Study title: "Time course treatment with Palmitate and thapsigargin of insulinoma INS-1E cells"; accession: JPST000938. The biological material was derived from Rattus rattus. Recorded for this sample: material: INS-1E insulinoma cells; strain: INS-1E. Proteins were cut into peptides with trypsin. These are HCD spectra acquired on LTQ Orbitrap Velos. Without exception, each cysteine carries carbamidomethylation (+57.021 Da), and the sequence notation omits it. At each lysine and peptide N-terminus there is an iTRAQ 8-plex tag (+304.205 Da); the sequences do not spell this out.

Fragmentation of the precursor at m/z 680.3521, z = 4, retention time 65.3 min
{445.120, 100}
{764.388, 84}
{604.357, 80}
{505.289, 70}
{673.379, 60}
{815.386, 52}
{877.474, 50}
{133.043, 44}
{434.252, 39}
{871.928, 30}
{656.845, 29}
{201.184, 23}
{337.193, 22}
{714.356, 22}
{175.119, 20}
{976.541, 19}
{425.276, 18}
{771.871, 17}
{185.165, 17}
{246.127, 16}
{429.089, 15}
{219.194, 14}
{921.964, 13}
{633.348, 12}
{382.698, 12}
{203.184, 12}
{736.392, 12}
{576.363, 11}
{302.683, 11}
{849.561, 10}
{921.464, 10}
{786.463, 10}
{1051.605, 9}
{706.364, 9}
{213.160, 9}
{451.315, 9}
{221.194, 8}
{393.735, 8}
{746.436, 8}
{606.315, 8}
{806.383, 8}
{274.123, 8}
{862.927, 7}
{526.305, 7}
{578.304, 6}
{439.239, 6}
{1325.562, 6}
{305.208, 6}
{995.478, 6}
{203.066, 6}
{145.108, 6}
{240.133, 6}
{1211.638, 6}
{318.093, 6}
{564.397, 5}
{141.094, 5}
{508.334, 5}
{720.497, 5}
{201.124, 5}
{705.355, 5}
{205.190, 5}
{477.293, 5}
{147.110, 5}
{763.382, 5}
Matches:
1. EAVCIVLSDDTCSDEKIR | secure, 99%
Modified residues: only the fixed ones
Elemental formula: C99[13C]14H192N30[15N]2O40S2
Error: -1.2 ppm
Matched intensity: 65%
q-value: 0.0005
Source protein: Transitional endoplasmic reticulum ATPase (Vcp, P46462)
Residues: 66-83
Order not fixed by the main ion series: S13-D14, K16-I17
Peak assignments: 175.119 is y1; 720.497 is y3; 425.276 is y4²⁺; 1051.605 is y6; 526.305 is y6²⁺; 1211.638 is y7; 606.315 is y7²⁺; 656.845 is y8²⁺; 714.356 is y9²⁺; 771.871 is y10²⁺; 815.386 is y11²⁺; 871.928 is y12²⁺; 921.464 is y13²⁺; 434.252 is b1; 505.289 is b2; 604.357 is b3; 764.388 is b4; 877.474 is b5; 976.541 is b6; 705.355 is y9-H2O²⁺; 806.383 is y11-H2O²⁺; 862.927 is y12-H2O²⁺; 477.293 is a2; 576.363 is a3; 736.392 is a4; 185.165 is internal-IV-CO; 201.124 is internal-LS; 203.066 is internal-SD; 213.160 is internal-IV; 246.127 is internal-CI-CO; 274.123 is internal-CI; 318.093 is internal-SDD; 133.043 is imm C(cam); 305.208 is whole tag; 921.964 is y13²⁺ M+1